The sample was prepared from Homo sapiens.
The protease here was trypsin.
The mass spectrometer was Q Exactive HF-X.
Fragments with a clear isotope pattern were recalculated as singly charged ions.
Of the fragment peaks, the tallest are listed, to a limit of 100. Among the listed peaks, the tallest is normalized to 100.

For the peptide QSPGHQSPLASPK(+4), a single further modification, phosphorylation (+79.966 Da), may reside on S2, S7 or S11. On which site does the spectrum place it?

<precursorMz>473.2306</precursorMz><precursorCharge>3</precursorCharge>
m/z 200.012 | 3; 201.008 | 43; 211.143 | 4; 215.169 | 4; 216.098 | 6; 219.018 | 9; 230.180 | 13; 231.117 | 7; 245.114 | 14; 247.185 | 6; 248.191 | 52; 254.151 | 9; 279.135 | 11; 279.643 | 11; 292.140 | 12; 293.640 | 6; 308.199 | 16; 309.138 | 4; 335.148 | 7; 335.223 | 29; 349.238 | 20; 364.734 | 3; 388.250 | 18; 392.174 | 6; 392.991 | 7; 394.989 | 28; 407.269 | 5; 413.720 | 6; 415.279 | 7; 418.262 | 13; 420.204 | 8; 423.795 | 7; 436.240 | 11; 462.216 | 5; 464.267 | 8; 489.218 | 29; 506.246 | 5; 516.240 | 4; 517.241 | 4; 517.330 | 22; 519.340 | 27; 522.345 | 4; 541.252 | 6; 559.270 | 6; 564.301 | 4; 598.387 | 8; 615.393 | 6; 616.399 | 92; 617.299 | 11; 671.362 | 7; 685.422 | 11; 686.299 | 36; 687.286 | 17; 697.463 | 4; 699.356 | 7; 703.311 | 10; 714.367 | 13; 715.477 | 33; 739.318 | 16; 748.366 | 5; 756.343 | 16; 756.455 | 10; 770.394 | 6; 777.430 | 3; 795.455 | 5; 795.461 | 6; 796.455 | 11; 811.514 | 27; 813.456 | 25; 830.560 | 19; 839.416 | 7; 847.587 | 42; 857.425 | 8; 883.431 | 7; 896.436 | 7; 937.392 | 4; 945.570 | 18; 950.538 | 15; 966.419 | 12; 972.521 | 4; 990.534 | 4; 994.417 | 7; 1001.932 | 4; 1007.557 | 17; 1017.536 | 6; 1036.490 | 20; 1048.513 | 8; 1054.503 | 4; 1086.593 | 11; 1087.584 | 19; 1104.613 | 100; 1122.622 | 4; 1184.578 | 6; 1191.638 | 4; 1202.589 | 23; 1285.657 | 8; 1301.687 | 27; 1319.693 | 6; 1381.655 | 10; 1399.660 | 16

Placement on S7 fits y3 at 335.223, y5 at 519.340 and y6 at 616.399; placement on S11 does not. Localization to S7 is in line with b2 at 216.098, y9 at 1048.513 and y11 at 1202.589; localization to S2 is not. Modified at S7: QSPGHQS(ph)PLASPK(+4).

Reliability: good
Fragment matches: 216.098 b2, 230.180 y2-H2O, 245.114 b5-H2O++, 248.191 y2, 292.140 int PGH, 335.223 y3, 388.250 y4-H2O, 420.204 int PGHQ, 489.218 b5-H2O, 519.340 y5, 598.387 y6-H2O, 616.399 y6, 685.422 y7-H3PO4, 950.538 y9-H3PO4, 994.417 b9-H2O, 1007.557 y10-H3PO4, 1048.513 y9, 1104.613 y11-H3PO4, 1184.578 y11-H2O, 1191.638 y12-H3PO4, 1202.589 y11